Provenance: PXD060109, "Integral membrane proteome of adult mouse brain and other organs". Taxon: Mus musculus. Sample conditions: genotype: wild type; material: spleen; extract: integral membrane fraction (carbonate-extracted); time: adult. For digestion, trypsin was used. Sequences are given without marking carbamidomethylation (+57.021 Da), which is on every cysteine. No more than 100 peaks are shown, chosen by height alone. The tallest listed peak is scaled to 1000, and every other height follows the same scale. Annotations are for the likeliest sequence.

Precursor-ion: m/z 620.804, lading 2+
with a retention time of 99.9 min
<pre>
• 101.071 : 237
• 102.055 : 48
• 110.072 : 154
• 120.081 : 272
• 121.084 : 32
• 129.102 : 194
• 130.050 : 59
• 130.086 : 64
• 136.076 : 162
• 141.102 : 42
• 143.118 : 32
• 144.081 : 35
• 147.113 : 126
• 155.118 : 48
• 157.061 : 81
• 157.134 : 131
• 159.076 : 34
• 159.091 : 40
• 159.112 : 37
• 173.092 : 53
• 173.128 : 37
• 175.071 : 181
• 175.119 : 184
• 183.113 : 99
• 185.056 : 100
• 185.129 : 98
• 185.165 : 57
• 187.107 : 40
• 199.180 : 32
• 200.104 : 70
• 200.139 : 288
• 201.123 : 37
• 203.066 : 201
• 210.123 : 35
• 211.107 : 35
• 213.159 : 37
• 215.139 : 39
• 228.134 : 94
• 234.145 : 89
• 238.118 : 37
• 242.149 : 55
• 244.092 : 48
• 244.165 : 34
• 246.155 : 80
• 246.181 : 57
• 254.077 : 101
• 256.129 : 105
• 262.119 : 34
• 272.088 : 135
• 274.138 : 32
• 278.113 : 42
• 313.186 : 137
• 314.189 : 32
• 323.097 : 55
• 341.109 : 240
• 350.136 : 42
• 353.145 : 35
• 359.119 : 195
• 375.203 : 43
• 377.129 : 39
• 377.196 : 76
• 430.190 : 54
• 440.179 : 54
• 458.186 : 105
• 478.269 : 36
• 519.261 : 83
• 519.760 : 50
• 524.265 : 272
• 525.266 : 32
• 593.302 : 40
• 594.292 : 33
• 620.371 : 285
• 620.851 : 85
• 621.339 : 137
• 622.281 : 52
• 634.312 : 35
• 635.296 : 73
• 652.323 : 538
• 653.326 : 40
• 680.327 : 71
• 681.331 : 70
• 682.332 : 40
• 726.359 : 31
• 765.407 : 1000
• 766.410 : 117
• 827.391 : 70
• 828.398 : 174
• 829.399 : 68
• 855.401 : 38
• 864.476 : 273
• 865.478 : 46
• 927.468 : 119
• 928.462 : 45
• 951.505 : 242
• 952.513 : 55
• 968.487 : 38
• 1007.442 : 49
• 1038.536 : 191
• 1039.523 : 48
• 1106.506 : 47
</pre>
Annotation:
  101.071 Imm-Q
  120.081 Imm-F
  121.084 Imm-F iso1
  159.112 int SV-CO
  175.071 a2
  175.119 y1
  185.056 b2-H2O
  185.165 int VI-CO
  187.107 int SV
  203.066 b2
  213.159 int VI
  242.149 int IQ
  246.155 y2
  256.129 int SSV-H2O
  272.088 b3-H2O
  274.138 int SSV
  359.119 b4-H2O
  377.129 b4
  377.196 y3
  458.186 b5-H2O
  524.265 y4
  525.266 y4 iso1
  635.296 y5-NH3
  652.323 y5
  653.326 y5 iso1
  765.407 y6
  766.410 y6 iso1
  864.476 y7
  865.478 y7 iso1
  951.505 y8
  952.513 y8 iso1
  1038.536 y9
Hits: {"DSSSVIQFMAR": "99%"}
Modified residues: none; Elemental formula: C52H85N15O18S; Monoisotopic mass: 1239.5918 Da; Matched intensity: 50%; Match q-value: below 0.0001; Protein: Integrin alpha-9 (Itga9, B8JK39); Protein's organism: Mus musculus; Measured neutral mass: 1239.593 Da; Residues whose order the peaks leave open: D1-S2
Likely also present: LAQVFSDMISK, 2+, precursor 619.83. Ions: y1 147.113, b2 185.129, y2 234.145, b3 313.186, y4 478.269, y6 680.327, y7 827.391